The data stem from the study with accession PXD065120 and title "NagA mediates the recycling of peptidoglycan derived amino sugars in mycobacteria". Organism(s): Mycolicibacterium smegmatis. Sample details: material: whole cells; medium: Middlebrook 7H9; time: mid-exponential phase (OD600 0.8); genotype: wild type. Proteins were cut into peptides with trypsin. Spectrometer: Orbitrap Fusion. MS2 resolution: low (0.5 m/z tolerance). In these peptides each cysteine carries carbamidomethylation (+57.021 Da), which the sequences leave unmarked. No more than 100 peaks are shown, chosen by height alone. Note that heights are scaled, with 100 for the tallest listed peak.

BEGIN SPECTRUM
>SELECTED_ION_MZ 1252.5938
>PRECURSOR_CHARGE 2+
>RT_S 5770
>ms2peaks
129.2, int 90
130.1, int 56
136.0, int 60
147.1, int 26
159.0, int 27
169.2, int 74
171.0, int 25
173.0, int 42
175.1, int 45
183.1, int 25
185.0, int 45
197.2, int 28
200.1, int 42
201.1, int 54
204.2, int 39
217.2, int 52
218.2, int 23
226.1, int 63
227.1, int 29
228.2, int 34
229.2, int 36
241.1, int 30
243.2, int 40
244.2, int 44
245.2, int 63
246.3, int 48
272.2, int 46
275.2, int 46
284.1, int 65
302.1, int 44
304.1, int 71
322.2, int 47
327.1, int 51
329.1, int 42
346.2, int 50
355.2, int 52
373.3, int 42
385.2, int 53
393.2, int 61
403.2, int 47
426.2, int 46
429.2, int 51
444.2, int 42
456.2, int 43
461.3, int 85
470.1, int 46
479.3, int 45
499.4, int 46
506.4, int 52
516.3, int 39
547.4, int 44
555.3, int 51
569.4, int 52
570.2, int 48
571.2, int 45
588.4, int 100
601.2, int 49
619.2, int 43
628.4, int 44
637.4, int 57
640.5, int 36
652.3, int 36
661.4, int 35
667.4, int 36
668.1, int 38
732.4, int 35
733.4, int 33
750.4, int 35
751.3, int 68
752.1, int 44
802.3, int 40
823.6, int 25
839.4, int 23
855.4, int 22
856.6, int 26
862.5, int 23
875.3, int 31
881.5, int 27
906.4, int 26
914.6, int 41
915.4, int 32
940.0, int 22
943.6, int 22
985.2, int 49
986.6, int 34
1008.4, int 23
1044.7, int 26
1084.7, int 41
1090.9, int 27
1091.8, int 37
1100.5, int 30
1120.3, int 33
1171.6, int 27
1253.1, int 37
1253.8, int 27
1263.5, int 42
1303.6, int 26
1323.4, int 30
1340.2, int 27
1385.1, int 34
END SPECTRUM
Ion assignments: 147.1 [y1+ +K], 275.2 [y2+ +Q], 346.2 [y3+ +A], 588.4 [y5+ +NQ], 751.3 [y6+ +Y], 914.6 [y7+ +Y], 1100.5 [y9+ +DA], 1263.5 [y10+ +Y], 245.2 [b2+ +IM], 516.3 [b5+ +IGT], 750.4 [b7+ +YA], 456.2 [y4-H2O+], 732.4 [b7-H2O+], 217.2 [a2+], 136.0 [immonium Y]
Proposed sequence: IMIGTYALSAGYYDAYYNQAQK
Reliability: 0.99
Close rivals: nothing close
Modified residues: none
Molecular formula: C115H166N26O35S
Monoisotopic mass: 2503.1730 Da
Share of listed intensity explained: 17%
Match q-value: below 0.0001
Source protein: Glutamyl-tRNA(Gln) amidotransferase subunit A (gatA, I7FB57)
Protein positions: 368-389
Residues whose order the peaks leave open: I1-M2, I3-T5, Y6-A7, L8-Y12, D14-A15, N18-Q19